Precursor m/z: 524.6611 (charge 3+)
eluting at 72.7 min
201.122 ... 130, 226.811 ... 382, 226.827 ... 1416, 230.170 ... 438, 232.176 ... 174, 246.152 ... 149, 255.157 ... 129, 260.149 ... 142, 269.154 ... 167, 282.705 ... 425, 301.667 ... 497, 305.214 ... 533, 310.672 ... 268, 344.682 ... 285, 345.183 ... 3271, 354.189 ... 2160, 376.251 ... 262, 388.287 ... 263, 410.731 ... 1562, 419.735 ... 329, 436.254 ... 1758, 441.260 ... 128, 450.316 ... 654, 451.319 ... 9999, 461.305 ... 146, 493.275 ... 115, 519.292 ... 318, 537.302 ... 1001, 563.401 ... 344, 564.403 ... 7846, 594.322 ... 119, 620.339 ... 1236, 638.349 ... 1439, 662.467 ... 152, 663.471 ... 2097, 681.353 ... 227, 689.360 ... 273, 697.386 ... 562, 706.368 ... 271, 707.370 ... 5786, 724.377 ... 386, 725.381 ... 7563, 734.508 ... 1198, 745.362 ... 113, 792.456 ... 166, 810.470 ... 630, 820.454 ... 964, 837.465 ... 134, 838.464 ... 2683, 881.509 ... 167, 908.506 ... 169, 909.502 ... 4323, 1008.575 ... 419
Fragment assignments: 451.319 is y1, 564.403 is y2, 282.705 is y2++, 663.471 is y3, 734.508 is y4, 436.254 is b1, 537.302 is b2, 638.349 is b3, 725.381 is b4, 838.464 is b5, 909.502 is b6, 1008.575 is b7, 519.292 is b2-H2O, 620.339 is b3-H2O, 707.370 is b4-H2O, 820.454 is b5-H2O, 697.386 is a4, 810.470 is a5, 881.509 is a6, 201.122 is internal SL, 305.214 is cleaved tag
Matches:
1. [TMTpro]-MTTSLAVIK[TMTpro]: very strong
Modifications: a TMTpro tag on the N-terminus and a TMTpro tag on K9
Formula: C58[13C]14H128N12[15N]4O19S
Monoisotopic mass: 1570.9613 Da
Precursor error: +0.1 ppm
Matched intensity: 77%
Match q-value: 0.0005
Protein: NadR/Ttd14 AAA domain-containing protein (Bd2390, Q6MKJ8)

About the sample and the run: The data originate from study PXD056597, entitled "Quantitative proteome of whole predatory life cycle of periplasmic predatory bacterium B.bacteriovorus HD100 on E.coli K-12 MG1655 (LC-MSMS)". In terms of species, the sample is from Bdellovibrio bacteriovorus HD100. Digestion of the proteins employed trypsin. The spectra were recorded on Orbitrap Fusion Lumos.